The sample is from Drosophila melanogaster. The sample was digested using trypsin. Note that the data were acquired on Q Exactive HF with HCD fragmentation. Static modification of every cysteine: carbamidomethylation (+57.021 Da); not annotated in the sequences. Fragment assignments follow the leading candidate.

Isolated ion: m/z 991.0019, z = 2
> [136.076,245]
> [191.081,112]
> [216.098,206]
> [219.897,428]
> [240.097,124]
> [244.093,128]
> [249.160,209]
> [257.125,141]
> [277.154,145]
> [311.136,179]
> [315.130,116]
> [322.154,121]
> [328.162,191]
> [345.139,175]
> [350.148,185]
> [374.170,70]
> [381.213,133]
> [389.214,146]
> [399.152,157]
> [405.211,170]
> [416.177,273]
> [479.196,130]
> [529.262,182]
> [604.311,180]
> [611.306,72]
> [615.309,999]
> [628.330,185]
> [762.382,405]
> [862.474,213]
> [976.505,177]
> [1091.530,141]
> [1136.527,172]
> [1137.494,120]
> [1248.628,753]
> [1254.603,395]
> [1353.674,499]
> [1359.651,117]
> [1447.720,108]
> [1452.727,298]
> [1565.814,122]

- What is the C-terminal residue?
  It is lysine (K).

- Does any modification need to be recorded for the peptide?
  No, none to report.

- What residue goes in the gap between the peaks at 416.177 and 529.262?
  Observed difference: 113.085. Matching residue: leucine or isoleucine (L/I). Residue mass: 113.084.

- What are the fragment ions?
  y3 at 381.213, y8 at 862.474, y9 at 976.505, y10 at 1091.530, y11 at 1254.603, y12 at 1353.674, y13 at 1452.727, y14 at 1565.814, b2 at 216.098, b3 at 345.139, b4 at 416.177, b5 at 529.262, b6 at 628.330, b4-NH3 at 399.152, b6-NH3 at 611.306, int(NEA) at 315.130, imm Y at 136.076

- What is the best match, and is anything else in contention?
  TNEALVVYDNPEAAIYAK (99%)